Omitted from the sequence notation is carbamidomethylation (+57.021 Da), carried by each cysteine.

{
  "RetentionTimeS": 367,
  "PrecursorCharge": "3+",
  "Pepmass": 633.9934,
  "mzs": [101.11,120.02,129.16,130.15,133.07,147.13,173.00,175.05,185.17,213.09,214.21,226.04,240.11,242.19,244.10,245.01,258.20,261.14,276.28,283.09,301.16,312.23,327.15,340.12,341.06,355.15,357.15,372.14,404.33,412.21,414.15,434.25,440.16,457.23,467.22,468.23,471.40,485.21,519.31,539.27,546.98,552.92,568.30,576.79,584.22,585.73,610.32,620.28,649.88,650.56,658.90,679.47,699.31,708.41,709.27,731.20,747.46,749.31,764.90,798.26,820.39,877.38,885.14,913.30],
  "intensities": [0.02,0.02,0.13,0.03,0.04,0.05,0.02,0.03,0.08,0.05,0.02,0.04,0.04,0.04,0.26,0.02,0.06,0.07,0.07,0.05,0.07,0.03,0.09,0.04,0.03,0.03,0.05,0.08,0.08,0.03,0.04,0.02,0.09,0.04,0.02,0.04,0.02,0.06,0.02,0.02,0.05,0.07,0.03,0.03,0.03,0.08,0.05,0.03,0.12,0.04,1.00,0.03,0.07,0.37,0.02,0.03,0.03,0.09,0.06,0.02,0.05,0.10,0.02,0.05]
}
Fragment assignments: a2 (101.11), b2 (129.16), y1 (147.13), b3-H2O (226.04), b3 (244.10), y2-H2O (258.20), y2 (276.28), b4-NH3 (355.15), b4 (372.14), y3 (404.33), b5-NH3 (468.23), b5 (485.21), y4 (519.31), b6 (584.22), y5 (620.28), y11-H2O++ (649.88), y11++ (658.90), y12++ (708.41), y6 (749.31), y13++ (764.90), y7 or b16++ (877.38)
Possible identities: {"AGDQLVPDNLKETDKEK": 0.99}
Modifications: none
Formula: C80H134N22O31
Matched intensity: 61%
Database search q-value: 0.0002

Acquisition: Spectral libraries for DIA and PRM assays of viral proteins were also generated. Cell lysates digested, fractionated, analysed by LC-MS/MS on an Orbitrap Fusion Lumos. Digestion enzyme: trypsin. The mass spectrometer used for acquisition was Orbitrap Fusion Lumos. Low-resolution MS/MS; allow 0.5 m/z on fragment masses.